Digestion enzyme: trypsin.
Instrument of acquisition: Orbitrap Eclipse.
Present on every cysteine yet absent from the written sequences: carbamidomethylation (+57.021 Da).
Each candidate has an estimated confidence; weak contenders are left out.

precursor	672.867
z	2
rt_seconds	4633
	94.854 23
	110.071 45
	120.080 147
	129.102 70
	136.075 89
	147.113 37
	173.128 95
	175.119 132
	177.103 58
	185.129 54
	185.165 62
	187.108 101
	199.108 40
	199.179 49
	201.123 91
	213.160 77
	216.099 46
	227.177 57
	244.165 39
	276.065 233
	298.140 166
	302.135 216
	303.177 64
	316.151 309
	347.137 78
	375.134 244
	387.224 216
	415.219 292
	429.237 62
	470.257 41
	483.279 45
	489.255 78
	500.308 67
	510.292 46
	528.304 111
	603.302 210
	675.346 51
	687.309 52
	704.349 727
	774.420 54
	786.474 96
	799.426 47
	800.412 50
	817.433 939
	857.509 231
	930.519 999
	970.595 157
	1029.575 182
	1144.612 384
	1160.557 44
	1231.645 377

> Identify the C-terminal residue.
Arginine (R).

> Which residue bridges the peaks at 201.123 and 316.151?
For a gap of 115.028, the match is aspartate (D), with residue mass 115.027.

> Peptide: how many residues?
11 residues in total.

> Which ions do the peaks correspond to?
y1 +R 175.119, y2 +Q 303.177, y3 +W 489.255, y4 +N 603.302, y5 +T 704.349, y6 +L 817.433, y7 +L 930.519, y8 +V 1029.575, y9 +D 1144.612, y10 +S 1231.645, b2 +IS 201.123, b3 +D 316.151, b4 +V 415.219, b5 +L 528.304, y6-H2O 799.426, y6-NH3 800.412, b3-H2O 298.140, b5-H2O 510.292, a2 173.128, a4 387.224, a5 500.308, int(VL-CO) 185.165, int(LL-CO) 199.179, int(VL) 213.160, int(TN) 216.099, int(LL) 227.177, int(SDV) 302.135

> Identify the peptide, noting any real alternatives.
ISDVLLTNWQR
Chance of being right: 0.99

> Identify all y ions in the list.
y1, y2, y3, y4, y5, y6, y7, y8, y9 and y10.

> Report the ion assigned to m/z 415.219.
That's b4 at m/z 415.219, in other words the first 4 residues (ISDV), charge 1+.